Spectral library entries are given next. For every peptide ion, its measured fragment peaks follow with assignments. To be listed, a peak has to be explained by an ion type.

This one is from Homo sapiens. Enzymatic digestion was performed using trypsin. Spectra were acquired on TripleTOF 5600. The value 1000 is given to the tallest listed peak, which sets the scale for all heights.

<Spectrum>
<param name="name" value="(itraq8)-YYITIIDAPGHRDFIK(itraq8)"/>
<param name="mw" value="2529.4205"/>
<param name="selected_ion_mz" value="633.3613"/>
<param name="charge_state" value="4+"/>
<mz>110.071 136.075 440.287 451.319 468.276 603.344 631.344 637.366 672.899 744.419 827.455 845.466 1040.571 1257.711 1459.811 1572.896 1786.977</mz>
<int>378 702 189 866 940 252 1000 425 243 216 351 216 169 54 480 108 81</int>
<label>"Imm-H" "Imm-Y" "a1" "y1" "b1" "a2" "b2" "y8^2+" "y9^2+" "b3" "b4-H2O" "b4" "b15^2+" "b8" "y10" "y11" "y13"</label>
</Spectrum>
ID confidence: high